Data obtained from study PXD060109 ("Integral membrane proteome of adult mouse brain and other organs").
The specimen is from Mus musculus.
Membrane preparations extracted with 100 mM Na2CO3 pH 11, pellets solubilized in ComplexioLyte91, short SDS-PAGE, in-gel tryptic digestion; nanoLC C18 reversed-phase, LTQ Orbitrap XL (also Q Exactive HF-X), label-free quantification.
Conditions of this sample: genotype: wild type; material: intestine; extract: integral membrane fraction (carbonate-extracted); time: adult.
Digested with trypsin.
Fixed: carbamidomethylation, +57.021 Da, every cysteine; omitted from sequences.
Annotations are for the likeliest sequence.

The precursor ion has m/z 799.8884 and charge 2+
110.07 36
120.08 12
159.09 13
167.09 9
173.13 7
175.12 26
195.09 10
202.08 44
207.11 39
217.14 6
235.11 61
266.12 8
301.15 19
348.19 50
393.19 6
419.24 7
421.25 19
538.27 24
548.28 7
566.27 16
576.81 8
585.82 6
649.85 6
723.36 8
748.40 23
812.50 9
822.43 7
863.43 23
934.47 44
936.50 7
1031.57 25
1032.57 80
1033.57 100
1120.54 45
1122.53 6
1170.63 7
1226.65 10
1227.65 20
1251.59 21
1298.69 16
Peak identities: 175.12 is y1; 419.24 is y3; 748.40 is y6; 863.43 is y7; 934.47 is y8; 1120.54 is y9; 1251.59 is y10; 235.11 is b2; 348.19 is b3; 207.11 is a2; 120.08 is imm F; 159.09 is imm W
Possible identities:
  SFLMWADTVEMLR | 0.99
Mods: none
Chemical formula: C72H111N17O20S2
Source protein: Transmembrane protein 236 (Tmem236, A2ARJ3)
Location: 234-246
Protein's organism: Mus musculus
Neutral mass: 1597.762 Da
Order not fixed by the main ion series: S1-F2, T8-E10, M11-L12